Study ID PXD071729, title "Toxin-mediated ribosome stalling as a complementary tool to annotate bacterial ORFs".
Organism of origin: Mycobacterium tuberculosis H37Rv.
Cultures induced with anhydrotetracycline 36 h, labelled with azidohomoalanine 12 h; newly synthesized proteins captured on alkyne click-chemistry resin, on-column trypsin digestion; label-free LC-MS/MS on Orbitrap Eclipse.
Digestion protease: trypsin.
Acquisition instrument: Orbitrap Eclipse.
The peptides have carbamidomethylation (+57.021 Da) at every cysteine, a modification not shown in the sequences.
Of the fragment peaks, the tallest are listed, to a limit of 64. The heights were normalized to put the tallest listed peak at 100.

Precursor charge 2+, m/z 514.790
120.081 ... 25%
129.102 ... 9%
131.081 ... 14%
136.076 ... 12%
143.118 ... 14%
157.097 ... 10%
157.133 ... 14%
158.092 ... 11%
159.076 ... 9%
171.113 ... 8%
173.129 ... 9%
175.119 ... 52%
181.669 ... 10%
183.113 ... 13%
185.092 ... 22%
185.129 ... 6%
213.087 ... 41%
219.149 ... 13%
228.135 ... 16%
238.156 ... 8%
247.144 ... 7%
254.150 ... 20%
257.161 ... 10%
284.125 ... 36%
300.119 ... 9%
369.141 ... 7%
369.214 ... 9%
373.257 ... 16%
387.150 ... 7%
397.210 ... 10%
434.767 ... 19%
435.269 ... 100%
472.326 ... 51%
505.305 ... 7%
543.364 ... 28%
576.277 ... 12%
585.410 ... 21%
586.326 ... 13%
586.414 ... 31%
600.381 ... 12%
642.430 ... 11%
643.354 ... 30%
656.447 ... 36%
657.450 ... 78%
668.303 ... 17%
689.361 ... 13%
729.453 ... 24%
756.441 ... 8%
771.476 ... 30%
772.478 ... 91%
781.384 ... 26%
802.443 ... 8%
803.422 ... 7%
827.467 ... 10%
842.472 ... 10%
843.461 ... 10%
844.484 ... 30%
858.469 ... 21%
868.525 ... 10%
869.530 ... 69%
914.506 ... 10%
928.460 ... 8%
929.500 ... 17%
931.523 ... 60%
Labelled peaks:
931.523 → y9
175.119 → y1
472.326 → y4
844.484 → y8
543.364 → y5
729.453 → y7
185.092 → b2
642.430 → y6
158.092 → y1-NH3
827.467 → y8-NH3
157.097 → a2
914.506 → y9-NH3
300.119 → b3
369.141 → b4-H2O
387.150 → b4
ID: PSDSVAIALR (confident)
Molecular formula: C44H77N13O15 | Theoretical neutral mass: 1027.5662 Da | Explained intensity: 25% | Measured neutral mass: 1027.565 Da | Order not fixed by the main ion series: I7-L9